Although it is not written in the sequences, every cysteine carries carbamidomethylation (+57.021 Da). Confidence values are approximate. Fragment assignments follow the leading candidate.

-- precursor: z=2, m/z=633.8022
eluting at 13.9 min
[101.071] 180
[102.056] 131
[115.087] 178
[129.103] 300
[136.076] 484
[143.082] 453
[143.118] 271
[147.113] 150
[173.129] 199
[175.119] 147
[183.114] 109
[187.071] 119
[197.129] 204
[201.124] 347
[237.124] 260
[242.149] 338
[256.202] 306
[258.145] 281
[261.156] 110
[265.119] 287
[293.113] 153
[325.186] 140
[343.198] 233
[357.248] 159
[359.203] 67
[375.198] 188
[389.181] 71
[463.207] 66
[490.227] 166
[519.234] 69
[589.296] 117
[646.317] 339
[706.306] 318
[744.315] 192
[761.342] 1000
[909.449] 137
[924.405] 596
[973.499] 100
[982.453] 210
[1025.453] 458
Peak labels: a2 115.087, y1-H2O 129.103, immonium Y 136.076, b2 143.082, y1 147.113, internal VT-CO 173.129, internal VT-H2O 183.114, internal VT 201.124, internal TY-CO 237.124, b3 242.149, y2 261.156, internal TY 265.119, b4-H2O 325.186, b4 343.198, y3 375.198, y4 490.227, y5 589.296, y6 646.317, y7-NH3 744.315, y7 761.342, y8 924.405, y9 1025.453
Top candidate: AAVTYN[Deamidated]GVDNNK
Certainty: 99%
Modifications: deamidation on N6 | Calculated mass: 1265.5888 Da | Mass error: +0.8 ppm | Matched intensity: 69% | From protein: Septin-7 (SEPTIN7, Q16181) | Residues: 315-326

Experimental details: Taxon: Homo sapiens. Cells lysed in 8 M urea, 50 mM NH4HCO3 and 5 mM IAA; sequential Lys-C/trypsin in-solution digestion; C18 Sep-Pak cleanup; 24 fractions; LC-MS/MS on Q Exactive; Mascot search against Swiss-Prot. The sample: run type: fraction series; strain: MHCC97H; material: cells; health: hepatocellular carcinoma; method: Q Exactive, data-dependent LC-MS/MS; fraction: fraction 15. Acquired with HCD fragmentation.